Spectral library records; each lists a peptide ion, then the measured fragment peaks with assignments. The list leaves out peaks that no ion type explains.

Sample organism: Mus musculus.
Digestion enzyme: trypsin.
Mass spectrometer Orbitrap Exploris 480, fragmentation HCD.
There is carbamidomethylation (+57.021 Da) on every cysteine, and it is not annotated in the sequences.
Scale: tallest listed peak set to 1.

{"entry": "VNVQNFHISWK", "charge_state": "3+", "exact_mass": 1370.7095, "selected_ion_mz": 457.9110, "peak_list": [[110.071,0.333,"immonium H"],[120.080,0.394,"immonium F"],[129.103,0.510,"y1-H2O+"],[130.086,0.277,"y1-NH3+"],[147.113,0.476,"y1+"],[159.092,0.257,"immonium W"],[183.113,0.125,"int. IS-H2O"],[186.124,1.000,"a2+"],[197.092,0.345,"b2-NH3+"],[200.139,0.216,"int. VQ-CO"],[201.122,0.110,"int. IS"],[214.118,0.924,"b2+"],[228.135,0.209,"int. VQ"],[333.192,0.261,"y2+"],[342.176,0.107,"int. NVQ"],[399.178,0.119,"int. NFH"],[420.222,0.557,"y3+"],[466.244,0.203,"y7++"],[521.268,0.455,"y8-H2O++"],[521.761,0.967,"y8-NH3++"],[530.272,0.321,"y8++"],[533.312,0.349,"y4+"],[579.809,0.360,"y9++"],[628.312,0.355,"y10-NH3++"],[636.827,0.219,"y10++"],[637.332,0.277,"y10++ 13C"],[670.371,0.415,"y5+"],[800.411,0.160,"y6-NH3+"],[817.438,0.254,"y6+"],[931.481,0.700,"y7+"],[1042.518,0.215,"y8-NH3+"],[1059.534,0.375,"y8+"]]}
Confidence in the match: very strong, 99%

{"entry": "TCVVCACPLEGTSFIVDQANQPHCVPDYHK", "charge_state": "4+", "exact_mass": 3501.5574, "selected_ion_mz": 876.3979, "peak_list": [[110.071,0.146,"immonium H"],[120.081,0.317,"immonium F"],[129.102,0.252,"y1-H2O+"],[133.043,0.271,"immonium C(cam)"],[183.149,0.309,"int. PL-CO"],[211.145,0.124,"int. PL"],[243.134,0.104,"int. LE"],[262.086,0.427,"b2+"],[284.172,0.148,"y2+"],[340.186,0.282,"int. PLE"],[361.155,0.449,"b3+"],[392.108,0.163,"int. CAC"],[447.236,0.261,"y3+"],[460.220,0.226,"b4+"],[576.767,0.141,"y9++"],[620.256,0.139,"b5+"],[659.317,0.422,"y5+"],[691.292,0.258,"b6+"],[733.331,0.199,"y12++"],[758.391,0.106,"y6+"],[788.853,0.189,"y13-NH3++"],[797.359,0.195,"y13++"],[851.322,0.576,"b7+"],[854.879,0.591,"y14++"],[884.755,0.167,"y23+++"],[895.903,0.121,"y15-NH3++"],[904.413,1.000,"y15++"],[960.955,0.557,"y16++"],[1034.494,0.452,"y17++"],[1061.452,0.146,"b9+"],[1078.018,0.304,"y18++"],[1128.540,0.125,"y19++"],[1148.046,0.118,"y20-H2O++"],[1152.529,0.484,"y9+"],[1157.048,0.468,"y20++"],[1190.517,0.120,"b10+"],[1212.560,0.125,"y21-H2O++"],[1221.565,0.286,"y21++"],[1318.107,0.201,"y23-NH3++"],[1326.642,0.245,"y23++"]]}
Confidence in the match: very strong, 99%

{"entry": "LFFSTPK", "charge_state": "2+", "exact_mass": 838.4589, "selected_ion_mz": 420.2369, "peak_list": [[120.081,1.000,"immonium F"],[129.102,0.100,"y1-H2O+"],[130.087,0.072,"y1-NH3+"],[147.113,0.100,"y1+"],[226.155,0.100,"y2-H2O+"],[233.165,0.710,"a2+"],[244.166,0.616,"y2+"],[261.160,0.162,"b2+"],[267.152,0.031,"int. FF-CO"],[295.145,0.038,"int. FF"],[327.201,0.044,"y3-H2O+"],[345.214,0.083,"y3+"],[414.235,0.027,"y4-H2O+"],[432.245,0.123,"y4+"],[579.315,0.803,"y5+"],[726.384,0.432,"y6+"]]}
Confidence in the match: very strong, 99%

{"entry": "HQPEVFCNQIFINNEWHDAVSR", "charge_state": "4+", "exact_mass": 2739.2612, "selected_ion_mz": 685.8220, "peak_list": [[110.071,0.107,"immonium H"],[120.081,0.635,"immonium F"],[133.043,0.241,"immonium C(cam)"],[175.119,0.054,"y1+"],[233.165,0.181,"int. IF-CO"],[243.109,0.103,"int. NQ"],[249.099,0.085,"b2-NH3+"],[261.160,0.120,"int. IF"],[262.151,0.095,"y2+"],[266.125,0.407,"b2+"],[275.082,0.078,"int. CN"],[308.108,0.042,"int. FC"],[358.136,0.048,"int. NNE"],[369.682,0.075,"b6++"],[403.139,0.095,"int. CNQ"],[432.259,0.124,"y4+"],[449.698,0.046,"b7++"],[492.221,0.126,"b4+"],[506.717,0.043,"b8++"],[547.284,0.157,"y5+"],[557.256,0.069,"y9++"],[570.750,0.177,"b9++"],[591.289,0.534,"b5+"],[605.773,0.098,"y10-NH3++"],[614.280,0.451,"y10++"],[618.281,0.057,"b10-H2O++"],[627.295,0.042,"b10++"],[662.313,0.044,"y11-NH3++"],[662.811,0.049,"y11-NH3++ 13C"],[670.821,0.352,"y11++"],[735.840,0.195,"y12-NH3++"],[738.358,0.494,"b6+"],[744.356,1.000,"y12++"],[792.382,0.058,"y13-NH3++"],[800.897,0.340,"y13++"],[856.410,0.078,"y14-NH3++"],[870.422,0.296,"y7+"],[898.388,0.177,"b7+"],[921.953,0.043,"y15++"],[999.470,0.094,"y8+"],[1012.427,0.070,"b8+"],[1113.507,0.102,"y9+"],[1140.490,0.198,"b9+"],[1210.532,0.051,"y10-NH3+"],[1227.552,0.252,"y10+"],[1340.641,0.063,"y11+"],[1487.706,0.055,"y12+"]]}
Confidence in the match: very strong, 99%